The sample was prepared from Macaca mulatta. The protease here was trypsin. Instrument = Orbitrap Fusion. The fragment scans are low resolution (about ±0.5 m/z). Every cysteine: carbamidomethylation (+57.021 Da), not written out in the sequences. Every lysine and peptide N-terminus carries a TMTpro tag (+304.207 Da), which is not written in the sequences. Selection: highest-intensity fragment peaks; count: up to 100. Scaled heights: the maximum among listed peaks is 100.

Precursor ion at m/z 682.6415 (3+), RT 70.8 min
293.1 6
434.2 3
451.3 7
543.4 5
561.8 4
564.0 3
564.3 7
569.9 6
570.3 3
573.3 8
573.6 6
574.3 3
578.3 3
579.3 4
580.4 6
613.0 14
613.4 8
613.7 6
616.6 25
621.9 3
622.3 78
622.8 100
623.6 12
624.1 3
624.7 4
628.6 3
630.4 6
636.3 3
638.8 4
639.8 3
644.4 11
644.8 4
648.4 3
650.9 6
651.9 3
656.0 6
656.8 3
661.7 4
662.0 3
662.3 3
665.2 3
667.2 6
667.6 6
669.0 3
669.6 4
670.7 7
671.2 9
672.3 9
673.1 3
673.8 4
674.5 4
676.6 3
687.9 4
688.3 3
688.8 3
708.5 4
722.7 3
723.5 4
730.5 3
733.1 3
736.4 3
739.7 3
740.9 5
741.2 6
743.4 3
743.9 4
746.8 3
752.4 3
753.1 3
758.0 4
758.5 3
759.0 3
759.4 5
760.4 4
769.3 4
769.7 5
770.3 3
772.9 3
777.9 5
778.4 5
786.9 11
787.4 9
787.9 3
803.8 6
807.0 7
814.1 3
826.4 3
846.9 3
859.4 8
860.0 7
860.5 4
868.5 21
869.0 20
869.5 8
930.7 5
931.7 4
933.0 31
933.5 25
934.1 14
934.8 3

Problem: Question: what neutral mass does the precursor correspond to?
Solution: Take the m/z, subtract 1.00728, multiply what remains by 3, and you get 2044.903 Da.

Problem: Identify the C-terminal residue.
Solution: Tyrosine (Y).

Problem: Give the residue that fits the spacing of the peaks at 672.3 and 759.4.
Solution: The residue matching the gap of 87.1 is serine (S), residue mass 87.0.

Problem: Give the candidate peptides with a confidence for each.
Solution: THCFNWHSPTYEY (98%)

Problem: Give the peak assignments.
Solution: y5 at 672.3; y6 at 759.4; b2 at 543.4; b7++ at 644.4; b10++ at 786.9; b11++ at 868.5; b12++ at 933.0; b12+++ at 622.8; b11-H2O++ at 859.4